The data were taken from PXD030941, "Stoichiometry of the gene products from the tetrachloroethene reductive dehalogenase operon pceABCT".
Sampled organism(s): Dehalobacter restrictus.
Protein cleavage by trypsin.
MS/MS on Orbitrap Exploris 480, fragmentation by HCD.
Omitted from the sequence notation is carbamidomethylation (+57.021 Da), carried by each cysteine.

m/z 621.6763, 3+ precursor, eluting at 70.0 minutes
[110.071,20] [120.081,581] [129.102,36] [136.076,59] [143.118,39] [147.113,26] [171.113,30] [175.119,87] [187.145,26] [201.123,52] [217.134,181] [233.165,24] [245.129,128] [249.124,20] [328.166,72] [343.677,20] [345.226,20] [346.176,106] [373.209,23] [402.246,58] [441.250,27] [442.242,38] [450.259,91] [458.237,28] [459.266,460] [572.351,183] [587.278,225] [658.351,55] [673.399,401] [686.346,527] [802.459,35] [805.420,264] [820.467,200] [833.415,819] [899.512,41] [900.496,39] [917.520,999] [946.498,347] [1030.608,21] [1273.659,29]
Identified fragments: imm. F (120.081) | IG-CO internal (143.118) | IG internal (171.113) | y1 (175.119) | PF-CO internal (217.134) | PF internal (245.129) | FT internal (249.124) | PFT-H2O internal (328.166) | b6++ (343.677) | y3 (345.226) | PFT internal (346.176) | y4 (402.246) | y5-NH3 (442.242) | y9-H2O++ (450.259) | b4 (458.237) | y5 (459.266) | y6 (572.351) | b5 (587.278) | a6 (658.351) | y7 (673.399) | b6 (686.346) | y8-H2O (802.459) | a7 (805.420) | y8 (820.467) | b7 (833.415) | y9-H2O (899.512) | y9-NH3 (900.496) | y9 (917.520) | b8 (946.498) | y10 (1030.608) | b11-H2O (1273.659)
ID: RTAEEVFIPFTIGGGLR
Match confidence: 0.99
Modified residues: none | Monoisotopic mass: 1862.0050 Da | Precursor error: +1.1 ppm | Share of listed intensity explained: 95% | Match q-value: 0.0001 | Source protein: Imidazole glycerol phosphate synthase subunit HisF (hisF, A0A857DK84) | Position in protein: 68-84 | Species: Dehalobacter restrictus | Order taken from the database: R1-E4, G15-L16